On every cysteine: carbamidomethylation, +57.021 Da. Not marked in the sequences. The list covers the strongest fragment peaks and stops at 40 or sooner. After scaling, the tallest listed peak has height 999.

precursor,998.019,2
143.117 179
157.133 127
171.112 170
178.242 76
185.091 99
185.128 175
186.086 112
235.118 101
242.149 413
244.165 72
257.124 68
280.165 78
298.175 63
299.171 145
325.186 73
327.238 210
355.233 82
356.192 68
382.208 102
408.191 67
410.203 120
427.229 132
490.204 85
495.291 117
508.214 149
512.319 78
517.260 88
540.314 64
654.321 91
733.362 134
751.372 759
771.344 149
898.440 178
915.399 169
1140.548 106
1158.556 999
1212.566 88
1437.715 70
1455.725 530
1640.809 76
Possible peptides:
#1 AIGIGQPSIPYFPHEGSPK - 99%
PTMs: none; Formula: C93H139N23O26; Monoisotopic mass: 1994.0262 Da; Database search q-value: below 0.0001; Precursor neutral mass: 1994.023 Da
Fragment assignments: y2 at 244.165 | y5 at 517.260 | y6 at 654.321 | y7 at 751.372 | y8 at 898.440 | y10 at 1158.556 | y13 at 1455.725 | y15 at 1640.809 | b2 at 185.128 | b3 at 242.149 | b4 at 355.233 | b6 at 540.314 | y7-H2O at 733.362 | y10-H2O at 1140.548 | y13-H2O at 1437.715 | a2 at 157.133 | a4 at 327.238 | a6 at 512.319 | IG-CO internal at 143.117 | IG internal at 171.112 | PS internal at 185.091 | GQ internal at 186.086 | PH internal at 235.118 | PSI-H2O internal at 280.165 | PSI internal at 298.175 | IGQ internal at 299.171 | GIGQ internal at 356.192 | PYF internal at 408.191 | PHEGS internal at 508.214 | PYFPHE internal at 771.344

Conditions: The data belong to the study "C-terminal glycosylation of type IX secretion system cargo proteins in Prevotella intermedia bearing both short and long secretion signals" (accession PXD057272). Source species: Prevotella intermedia ATCC 25611 = DSM 20706. Recorded for this sample: strain: ATCC 25611; medium: brain-heart infusion and tryptic soy broth with hemin, vitamin K and cysteine; time: 24 h growth. The protease used was trypsin. For these measurements the instrument was Orbitrap Fusion Lumos.